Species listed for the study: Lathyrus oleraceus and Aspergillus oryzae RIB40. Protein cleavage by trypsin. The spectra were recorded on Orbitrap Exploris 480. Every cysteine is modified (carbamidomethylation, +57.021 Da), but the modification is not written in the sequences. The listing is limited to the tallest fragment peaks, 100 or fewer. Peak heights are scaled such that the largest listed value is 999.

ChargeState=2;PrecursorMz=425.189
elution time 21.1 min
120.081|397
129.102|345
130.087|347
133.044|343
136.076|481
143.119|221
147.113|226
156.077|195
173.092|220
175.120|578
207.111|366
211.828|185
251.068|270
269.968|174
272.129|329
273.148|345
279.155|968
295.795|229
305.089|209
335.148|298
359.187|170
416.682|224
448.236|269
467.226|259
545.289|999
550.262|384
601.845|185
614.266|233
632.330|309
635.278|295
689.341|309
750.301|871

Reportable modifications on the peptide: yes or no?
Negative.

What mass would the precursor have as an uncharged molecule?
Taking the proton mass 1.00728 off the m/z and then multiplying by 2 gives 848.363 Da.

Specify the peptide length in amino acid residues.
Length: 7 residues.

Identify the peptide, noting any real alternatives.
CGSPLCR
Estimated confidence: 0.99

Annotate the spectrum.
mz,ion
175.120,y1
335.148,y2
448.236,y3
545.289,y4
273.148,y4(2+)
632.330,y5
689.341,y6
305.089,b3
133.044,a1
416.682,prec-NH3(2+)